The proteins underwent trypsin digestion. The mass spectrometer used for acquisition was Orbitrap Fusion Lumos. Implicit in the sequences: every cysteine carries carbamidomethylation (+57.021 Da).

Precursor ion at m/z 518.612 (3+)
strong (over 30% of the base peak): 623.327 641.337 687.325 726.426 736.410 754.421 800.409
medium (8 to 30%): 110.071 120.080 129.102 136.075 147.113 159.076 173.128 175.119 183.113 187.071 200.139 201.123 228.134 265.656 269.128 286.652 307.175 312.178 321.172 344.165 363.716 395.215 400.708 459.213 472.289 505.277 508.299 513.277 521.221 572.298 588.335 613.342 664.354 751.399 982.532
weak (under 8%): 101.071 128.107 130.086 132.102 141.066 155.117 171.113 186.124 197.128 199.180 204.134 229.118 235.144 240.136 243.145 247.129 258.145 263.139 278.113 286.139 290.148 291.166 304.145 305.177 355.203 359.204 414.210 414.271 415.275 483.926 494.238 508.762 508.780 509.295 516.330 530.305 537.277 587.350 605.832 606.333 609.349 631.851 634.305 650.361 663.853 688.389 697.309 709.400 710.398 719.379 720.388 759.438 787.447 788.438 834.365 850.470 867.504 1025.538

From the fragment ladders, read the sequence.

In neutral form, the 3+ precursor at m/z 518.612 has a mass of 1552.814 Da.

y ladder (C-terminus first), start = water + proton (19.018):
y1 175.119: +156.101 = R
y2 312.178: +137.059 = H
y3 459.213: +147.035 = M(+15.99)
y4 572.298: +113.085 = L/I
y5 687.325: +115.027 = D
y6 800.409: +113.084 = L/I
Delta (MH+ - last y): 753.41 = a stretch of undetermined residues

b ladder as read from the N-terminus, with a proton (1.007) as the base:
b2 228.134: +227.127 = a mass that would fit A + R, or L/I + N, or Q + V
b4 513.277: +285.143 = a mass that would fit E + R, or V + W
b5 641.337: +128.060 = Q
b6 754.421: +113.084 = L/I
b7 867.504: +113.083 = L/I
b8 982.532: +115.028 = D

So far the sequence reads [gap 227.127][gap 285.143]QLLDLM[Oxidation]HR, with masses in place of the unread parts. L is written for L/I.

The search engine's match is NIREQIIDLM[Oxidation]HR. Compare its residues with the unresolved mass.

Gap 227.127 -> NI (227.127)
Gap 285.143 -> RE (285.144)
Total: 1552.814 Da calculated, 1552.814 Da from the precursor.

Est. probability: 99%
Explained peaks:
immonium Q: 101.071
immonium H: 110.071
y1: 175.119
a2: 200.139
internal-ID-28: 201.123
b2: 228.134
internal-ID: 229.118
y4^2: 286.652
y2: 312.178
b5^2: 321.172
y5^2: 344.165
y3-64: 395.215
y6^2: 400.708
internal-REQ: 414.210
y3: 459.213
y4-64: 508.299
b4: 513.277
y4: 572.298
a5: 613.342
b5-18: 623.327
y10-64^2: 631.851
b5: 641.337
y10^2: 663.853
y10^2 13C: 664.354
y5: 687.325
y11^2: 720.388
a6: 726.426
b6-18: 736.410
b6: 754.421
y6: 800.409
b7: 867.504
b8: 982.532